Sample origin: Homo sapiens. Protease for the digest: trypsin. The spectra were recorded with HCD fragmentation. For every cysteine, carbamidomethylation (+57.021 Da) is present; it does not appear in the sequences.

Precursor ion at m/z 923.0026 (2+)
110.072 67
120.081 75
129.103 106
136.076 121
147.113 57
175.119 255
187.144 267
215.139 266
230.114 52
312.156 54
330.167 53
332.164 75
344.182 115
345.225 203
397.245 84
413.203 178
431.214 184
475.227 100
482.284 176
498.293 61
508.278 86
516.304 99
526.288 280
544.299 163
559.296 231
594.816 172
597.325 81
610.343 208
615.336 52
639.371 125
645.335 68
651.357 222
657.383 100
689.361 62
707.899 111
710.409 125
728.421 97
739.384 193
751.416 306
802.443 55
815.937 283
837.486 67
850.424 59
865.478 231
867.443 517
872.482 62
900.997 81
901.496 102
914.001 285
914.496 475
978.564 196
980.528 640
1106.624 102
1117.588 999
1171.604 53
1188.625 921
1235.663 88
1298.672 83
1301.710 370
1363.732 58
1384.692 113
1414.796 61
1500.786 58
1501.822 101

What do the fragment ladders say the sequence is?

At charge 2+, a precursor m/z of 923.0026 gives a neutral mass of 1843.991 Da.

y ladder from the C-terminus, baseline water + proton = 19.018:
y1 175.119: +156.101 = R
y3 345.225: +170.106 = tentatively A + V, or G + L/I, order unknown
y4 482.284: +137.059 = H
y5 610.343: +128.059 = Q
y6 739.384: +129.041 = E
y7 867.443: +128.059 = Q
y8 980.528: +113.085 = L/I
y9 1117.588: +137.060 = H
y10 1188.625: +71.037 = A
y11 1301.710: +113.085 = L/I
y12 1414.796: +113.086 = L/I
y13 1501.822: +87.026 = S
Subtracting the last y ion from MH+: 343.18 = a stretch that the mass alone does not identify

b ions read from the N-terminal end; the starting point is a proton (1.007):
b2 215.139: +214.132 = tentatively L/I + T, order unknown
b3 344.182: +129.043 = E
b4 431.214: +87.032 = S
b5 544.299: +113.085 = L/I
b6 657.383: +113.084 = L/I
b7 728.421: +71.038 = A
b8 865.478: +137.057 = H
b9 978.564: +113.086 = L/I
b10 1106.624: +128.060 = Q
b11 1235.663: +129.039 = E
b12 1363.732: +128.069 = Q
b13 1500.786: +137.054 = H
MH+ less water exceeds the last b ion by 326.20, corresponding to a stretch that the mass alone does not identify

These singly charged ions give only part of the sequence: {214.132}ESLLAHLQEQH{170.106}R. I and L are not distinguished.

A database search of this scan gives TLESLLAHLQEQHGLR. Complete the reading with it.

Gap 214.132 -> TL (214.132)
Gap 170.106 -> GL (170.106)
The whole peptide comes to 1843.990 Da, against 1843.991 measured.

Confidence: firm, 99%
Identified fragments:
m/z 1117.588: y9
m/z 1188.625: y10
m/z 980.528: y8
m/z 867.443: y7
m/z 914.496: precursor-NH3++
m/z 1301.710: y11
m/z 751.416: y13++
m/z 914.001: precursor-H2O++
m/z 815.937: y14++
m/z 526.288: b5-H2O
m/z 187.144: a2
m/z 215.139: b2
m/z 175.119: y1
m/z 559.296: y9++
m/z 865.478: b8
m/z 651.357: y11++
m/z 610.343: y5
m/z 345.225: y3
m/z 978.564: b9
m/z 739.384: y6
m/z 431.214: b4
m/z 413.203: b4-H2O
m/z 482.284: y4
m/z 594.816: y10++
m/z 544.299: b5
m/z 710.409: b7-H2O
m/z 639.371: b6-H2O
m/z 344.182: b3
m/z 707.899: y12++
m/z 1106.624: b10
m/z 1501.822: y13
m/z 657.383: b6
m/z 516.304: a5
m/z 728.421: b7
m/z 1235.663: b11
m/z 837.486: a8
m/z 110.072: imm H
m/z 872.482: y15++
m/z 1414.796: y12
m/z 850.424: y7-NH3
m/z 1363.732: b12
m/z 1500.786: b13
m/z 312.156: int. LES-H2O
m/z 330.167: int. LES
m/z 1171.604: y10-NH3